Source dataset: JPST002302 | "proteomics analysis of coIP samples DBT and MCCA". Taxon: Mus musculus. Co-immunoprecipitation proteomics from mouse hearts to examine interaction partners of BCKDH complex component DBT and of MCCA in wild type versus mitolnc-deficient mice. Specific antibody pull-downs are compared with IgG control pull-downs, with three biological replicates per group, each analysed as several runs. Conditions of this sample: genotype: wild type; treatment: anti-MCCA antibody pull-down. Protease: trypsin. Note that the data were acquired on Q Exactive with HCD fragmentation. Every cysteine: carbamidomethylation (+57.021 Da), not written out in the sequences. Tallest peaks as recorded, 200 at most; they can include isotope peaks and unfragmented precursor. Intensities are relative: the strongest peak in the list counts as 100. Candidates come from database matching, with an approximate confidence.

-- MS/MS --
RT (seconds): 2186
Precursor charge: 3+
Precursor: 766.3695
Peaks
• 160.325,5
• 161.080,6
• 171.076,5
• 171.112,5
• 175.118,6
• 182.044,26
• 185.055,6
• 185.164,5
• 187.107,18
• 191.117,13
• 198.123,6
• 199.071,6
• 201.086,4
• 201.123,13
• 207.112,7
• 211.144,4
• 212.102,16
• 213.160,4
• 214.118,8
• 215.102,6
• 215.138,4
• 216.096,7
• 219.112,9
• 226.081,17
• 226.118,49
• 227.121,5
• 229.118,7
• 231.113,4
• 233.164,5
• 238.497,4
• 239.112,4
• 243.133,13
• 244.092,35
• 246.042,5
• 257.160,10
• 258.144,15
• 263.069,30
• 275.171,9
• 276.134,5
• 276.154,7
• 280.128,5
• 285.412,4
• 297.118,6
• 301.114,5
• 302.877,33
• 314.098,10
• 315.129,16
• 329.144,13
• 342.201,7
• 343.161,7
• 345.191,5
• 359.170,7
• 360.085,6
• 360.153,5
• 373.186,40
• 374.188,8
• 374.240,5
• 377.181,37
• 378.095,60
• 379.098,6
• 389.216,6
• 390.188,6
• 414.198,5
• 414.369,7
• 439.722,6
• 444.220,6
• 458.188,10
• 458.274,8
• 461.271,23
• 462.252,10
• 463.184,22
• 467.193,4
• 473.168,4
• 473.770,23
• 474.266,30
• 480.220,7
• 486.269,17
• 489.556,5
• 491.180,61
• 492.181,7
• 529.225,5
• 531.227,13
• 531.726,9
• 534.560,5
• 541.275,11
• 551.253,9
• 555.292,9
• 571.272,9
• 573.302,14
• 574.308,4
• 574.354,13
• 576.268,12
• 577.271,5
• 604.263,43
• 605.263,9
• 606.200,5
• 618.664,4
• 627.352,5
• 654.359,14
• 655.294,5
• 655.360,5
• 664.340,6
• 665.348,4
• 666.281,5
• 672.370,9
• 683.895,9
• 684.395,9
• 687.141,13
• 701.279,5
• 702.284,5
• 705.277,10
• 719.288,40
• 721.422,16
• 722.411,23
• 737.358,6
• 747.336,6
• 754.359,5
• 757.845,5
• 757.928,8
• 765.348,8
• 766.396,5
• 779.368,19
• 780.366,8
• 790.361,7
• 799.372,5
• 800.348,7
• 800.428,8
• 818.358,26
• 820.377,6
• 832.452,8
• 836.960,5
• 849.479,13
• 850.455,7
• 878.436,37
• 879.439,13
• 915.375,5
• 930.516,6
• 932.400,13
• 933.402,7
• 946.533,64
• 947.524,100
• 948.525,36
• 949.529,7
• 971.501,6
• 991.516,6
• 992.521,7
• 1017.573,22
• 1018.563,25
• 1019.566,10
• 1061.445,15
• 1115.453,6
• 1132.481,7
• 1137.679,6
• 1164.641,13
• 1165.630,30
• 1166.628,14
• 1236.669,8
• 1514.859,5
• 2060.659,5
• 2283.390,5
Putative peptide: DM[Oxidation]DLIDVNEAFAPQFLSVQK via the M+1 peak
Estimated probability: 45%
Runners-up: DM[Oxidation]DLIDVNEAFAPQ[Deamidated]FLSVQK - 20%
Marked peaks, assuming the first: b2-CH4SO (199.07), y2-H2O (257.16), y2-NH3 (258.14), b2 (263.07), y2 (275.17), internal NEA-H2O (297.12), b3-CH4SO (314.10), internal NEA (315.13), internal DVN (329.14), internal DLI (342.20), internal VNE (343.16), b3-H2O (360.09), internal PQF (373.19), internal PQF isotope (374.19), y3 (374.24), b3 (378.10), b3 isotope (379.10), internal QFL (389.22), internal VNEA (414.20), internal FAPQ (444.22), internal DVNE (458.19), y4 (461.27), a4 (463.18), b4-H2O (473.17), y8++ (473.77), internal PQFL (486.27), b4 (491.18), b4 isotope (492.18), internal PQFLS (573.30), internal PQFLS isotope (574.31), y5 (574.35), a5 (576.27), a5 isotope (577.27), b5 (604.26), b5 isotope (605.26), b6-CH4SO (655.29), internal PQFLSV (672.37), b6-H2O (701.28), b6-H2O isotope (702.28), b6 (719.29), y6 (721.42), b7-CH4SO (754.36), a7 (790.36), b7-H2O (800.35), b7 (818.36), y7-NH3 (832.45), y7 (849.48), b8-NH3 (915.38), b8 (932.40), b8 isotope (933.40), y8 (946.53), y9 (1017.57), b9 (1061.45), b10-NH3 (1115.45), b10 (1132.48), y10 (1164.64)